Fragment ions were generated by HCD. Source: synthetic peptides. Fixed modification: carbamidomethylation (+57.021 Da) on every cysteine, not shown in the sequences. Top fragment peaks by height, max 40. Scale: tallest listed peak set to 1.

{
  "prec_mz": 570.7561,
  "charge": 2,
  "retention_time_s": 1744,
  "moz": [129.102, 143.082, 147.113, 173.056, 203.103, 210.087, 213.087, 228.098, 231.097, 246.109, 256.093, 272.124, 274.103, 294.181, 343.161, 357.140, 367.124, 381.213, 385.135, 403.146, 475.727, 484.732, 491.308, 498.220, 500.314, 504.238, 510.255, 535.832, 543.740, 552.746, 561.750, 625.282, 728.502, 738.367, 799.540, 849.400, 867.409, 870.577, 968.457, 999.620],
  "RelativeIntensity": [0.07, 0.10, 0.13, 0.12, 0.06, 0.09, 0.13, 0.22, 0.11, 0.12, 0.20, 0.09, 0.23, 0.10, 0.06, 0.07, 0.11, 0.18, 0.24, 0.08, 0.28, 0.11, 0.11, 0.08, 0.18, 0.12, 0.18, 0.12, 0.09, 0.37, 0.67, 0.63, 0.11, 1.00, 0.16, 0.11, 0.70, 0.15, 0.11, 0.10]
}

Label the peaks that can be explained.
{"129.10": "y1-H2O", "147.11": "y1", "173.06": "b2", "203.10": "int. TE-CO", "213.09": "int. TE-H2O", "231.10": "int. TE", "246.11": "a3", "256.09": "b3-H2O", "274.10": "b3", "294.18": "y2", "381.21": "y3", "385.14": "b4-H2O", "403.15": "b4", "475.73": "y8-H2O^2", "484.73": "y8^2", "498.22": "b5-H2O", "504.24": "y9-H2O^2", "510.26": "y4", "561.75": "precursor-H2O^2", "625.28": "y5", "738.37": "y6", "849.40": "y7-H2O", "867.41": "y7", "968.46": "y8"}

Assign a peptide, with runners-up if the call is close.
  DGTELDESFK 99%

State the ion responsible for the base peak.
The ion y6 gives the peak at m/z 738.367; it corresponds to the last 6 residues (LDESFK), charge 1+.